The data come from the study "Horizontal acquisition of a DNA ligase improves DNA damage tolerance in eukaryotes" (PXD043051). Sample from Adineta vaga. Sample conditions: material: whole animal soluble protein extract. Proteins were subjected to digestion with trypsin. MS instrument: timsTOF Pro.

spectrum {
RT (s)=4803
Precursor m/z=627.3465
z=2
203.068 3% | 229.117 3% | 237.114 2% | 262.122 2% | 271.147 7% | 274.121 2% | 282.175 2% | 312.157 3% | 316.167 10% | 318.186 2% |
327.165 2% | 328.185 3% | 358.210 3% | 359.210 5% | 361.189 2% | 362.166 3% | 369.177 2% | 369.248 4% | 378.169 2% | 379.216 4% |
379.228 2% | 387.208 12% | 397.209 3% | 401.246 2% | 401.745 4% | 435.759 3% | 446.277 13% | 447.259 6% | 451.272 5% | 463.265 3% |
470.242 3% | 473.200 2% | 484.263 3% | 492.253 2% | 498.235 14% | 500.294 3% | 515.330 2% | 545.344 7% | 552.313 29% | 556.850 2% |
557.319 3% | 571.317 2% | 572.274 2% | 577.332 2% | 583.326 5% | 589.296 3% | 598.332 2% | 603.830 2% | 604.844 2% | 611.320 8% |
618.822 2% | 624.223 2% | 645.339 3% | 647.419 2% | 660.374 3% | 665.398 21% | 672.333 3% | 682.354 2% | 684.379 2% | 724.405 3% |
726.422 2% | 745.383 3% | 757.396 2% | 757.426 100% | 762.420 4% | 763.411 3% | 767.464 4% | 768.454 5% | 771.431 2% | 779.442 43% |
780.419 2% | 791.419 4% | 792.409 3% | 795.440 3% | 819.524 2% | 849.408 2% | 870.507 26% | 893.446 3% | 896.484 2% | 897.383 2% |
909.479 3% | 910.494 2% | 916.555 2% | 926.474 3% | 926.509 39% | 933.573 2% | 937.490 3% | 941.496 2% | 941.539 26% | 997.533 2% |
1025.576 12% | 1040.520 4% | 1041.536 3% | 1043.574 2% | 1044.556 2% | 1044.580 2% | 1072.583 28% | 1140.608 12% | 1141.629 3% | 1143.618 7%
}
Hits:
1. LDVFNLTYIR (prob. 99%)
Matched intensity: 29% | Bond coverage: 7 of 9 | Measured neutral mass: 1252.678 Da
Fragment assignments: y3 +YIR (451.272), y4 +T (552.313), y5 +L (665.398), y6 +N (779.442), y7 +F (926.509), y8 +V (1025.576), y9 +D (1140.608), b2 +LD (229.117), b3 +V (328.185), b5 +FN (589.296), y6-NH3 (762.420), y7-NH3 (909.479), b5-NH3 (572.274), b6-H2O (684.379), internal-VFN (361.189)